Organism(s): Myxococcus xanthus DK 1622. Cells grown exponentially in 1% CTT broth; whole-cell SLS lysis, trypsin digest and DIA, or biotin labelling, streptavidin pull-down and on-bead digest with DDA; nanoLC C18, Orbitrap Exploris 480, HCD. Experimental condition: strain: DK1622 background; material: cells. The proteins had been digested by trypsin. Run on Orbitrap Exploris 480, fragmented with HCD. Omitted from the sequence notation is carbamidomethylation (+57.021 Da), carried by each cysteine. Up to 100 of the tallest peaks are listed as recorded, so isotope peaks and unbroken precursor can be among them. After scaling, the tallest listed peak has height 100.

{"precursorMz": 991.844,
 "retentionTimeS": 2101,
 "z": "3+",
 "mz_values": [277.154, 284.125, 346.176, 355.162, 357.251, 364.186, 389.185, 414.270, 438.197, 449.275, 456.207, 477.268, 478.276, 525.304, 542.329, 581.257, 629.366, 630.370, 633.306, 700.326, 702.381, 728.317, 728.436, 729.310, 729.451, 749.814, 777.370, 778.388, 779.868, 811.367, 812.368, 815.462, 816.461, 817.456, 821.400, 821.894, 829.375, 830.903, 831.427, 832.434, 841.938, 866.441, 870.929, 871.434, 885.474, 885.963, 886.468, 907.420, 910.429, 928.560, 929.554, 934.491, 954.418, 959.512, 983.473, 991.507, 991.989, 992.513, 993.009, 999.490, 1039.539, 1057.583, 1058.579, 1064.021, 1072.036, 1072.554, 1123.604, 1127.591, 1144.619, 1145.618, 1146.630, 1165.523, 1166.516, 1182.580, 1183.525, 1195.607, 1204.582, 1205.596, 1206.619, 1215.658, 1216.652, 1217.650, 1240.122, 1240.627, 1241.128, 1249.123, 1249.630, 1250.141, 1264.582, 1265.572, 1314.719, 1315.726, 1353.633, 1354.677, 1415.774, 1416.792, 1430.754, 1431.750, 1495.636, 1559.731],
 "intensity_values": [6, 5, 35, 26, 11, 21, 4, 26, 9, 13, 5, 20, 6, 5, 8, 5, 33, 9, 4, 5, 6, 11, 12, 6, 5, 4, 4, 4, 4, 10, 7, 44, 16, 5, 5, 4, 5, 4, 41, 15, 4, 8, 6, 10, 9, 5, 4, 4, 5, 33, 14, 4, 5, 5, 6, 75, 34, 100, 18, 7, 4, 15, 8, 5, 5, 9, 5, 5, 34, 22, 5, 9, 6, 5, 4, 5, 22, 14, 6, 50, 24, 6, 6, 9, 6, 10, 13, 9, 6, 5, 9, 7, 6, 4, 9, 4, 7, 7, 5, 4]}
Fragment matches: 357.25 -> y3; 414.27 -> y4; 542.33 -> y5; 629.37 -> y6; 728.44 -> y7; 815.46 -> y8; 928.56 -> y9; 1057.58 -> y10; 1144.62 -> y11; 1215.66 -> y12; 1314.72 -> y13; 1415.77 -> y14; 885.47 -> y18++; 1072.04 -> y21++; 1249.12 -> y24++; 364.19 -> b3; 477.27 -> b4; 702.38 -> b6; 831.43 -> b7; 1204.58 -> b10; 525.30 -> y5-NH3; 1127.59 -> y11-NH3; 1240.12 -> y24-H2O++; 346.18 -> b3-H2O; 449.28 -> a4; 277.15 -> int. YL; 284.13 -> int. PEG; 355.16 -> int. PQE; 456.21 -> int. PEGAT; 581.26 -> int. PQEPE; 630.37 -> y6 isotope; 816.46 -> y8 isotope; 832.43 -> b7 isotope; 1058.58 -> y10 isotope; 1145.62 -> y11 isotope; 1146.63 -> y11 2nd isotope; 1205.60 -> b10 isotope; 1216.65 -> y12 isotope; 1217.65 -> y12 2nd isotope; 1240.63 -> y24-H2O++ isotope; 1241.13 -> y24-H2O++ 2nd isotope; 1249.63 -> y24++ isotope; 1250.14 -> y24++ 2nd isotope; 1315.73 -> y13 isotope
Plausible peptides:
1) VTYLPQEPEFPEGATVASELSVSQGPLK (0.99)
Calculated mass: 2972.5019 Da
Explained intensity: 57%
Bond coverage: 17 of 27
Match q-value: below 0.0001
Source protein: ABC transporter, ATP-binding protein (MXAN_2407, Q1D9P6)
Position in protein: 68-95
Species: Myxococcus xanthus
Order not shown by the fragments: V1-Y3, P5-Q6, P8-F10, P11-A14, P26-K28